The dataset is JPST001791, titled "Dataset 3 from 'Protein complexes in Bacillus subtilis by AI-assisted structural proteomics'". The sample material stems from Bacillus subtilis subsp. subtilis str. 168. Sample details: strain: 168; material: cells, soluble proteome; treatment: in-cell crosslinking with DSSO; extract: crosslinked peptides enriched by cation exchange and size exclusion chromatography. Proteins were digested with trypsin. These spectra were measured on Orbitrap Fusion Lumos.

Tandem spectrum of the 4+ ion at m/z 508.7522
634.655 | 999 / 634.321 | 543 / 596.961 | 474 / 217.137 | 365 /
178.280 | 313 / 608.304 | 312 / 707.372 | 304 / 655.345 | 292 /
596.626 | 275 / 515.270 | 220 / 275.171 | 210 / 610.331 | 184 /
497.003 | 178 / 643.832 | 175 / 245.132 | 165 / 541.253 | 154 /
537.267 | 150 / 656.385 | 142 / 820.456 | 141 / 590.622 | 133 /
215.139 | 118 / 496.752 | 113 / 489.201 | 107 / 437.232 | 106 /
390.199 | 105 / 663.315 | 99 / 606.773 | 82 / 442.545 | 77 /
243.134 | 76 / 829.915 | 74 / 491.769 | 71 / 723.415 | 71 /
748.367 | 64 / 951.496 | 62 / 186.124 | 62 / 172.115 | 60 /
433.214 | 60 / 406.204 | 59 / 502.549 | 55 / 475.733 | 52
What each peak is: 275.171 (y3+), 390.199 (y4+), 537.267 (y5+), 608.304 (y6+), 707.372 (y7+), 820.456 (y8+), 951.496 (y9+), 643.832 (y12++), 515.270 (y14+++), 829.915 (y15++), 596.626 (y16+++), 634.321 (y17+++), 245.132 (b2+), 489.201 (b4+), 541.253 (b9++), 606.773 (b10++), 663.315 (b11++), 442.545 (b11+++), 748.367 (b13++), 186.124 (y2-H2O+), 217.137 (a2+), 215.139 (int LE-CO), 243.134 (int LE), 596.961 (y16+++ iso1), 634.655 (y17+++ iso1)
Possible identities:
1) MLEDEKPTHMLVAFDAGK, 99%
Error: -0.4 ppm; Share of listed intensity explained: 74%; Protein match: DNA polymerase I (polA, O34996)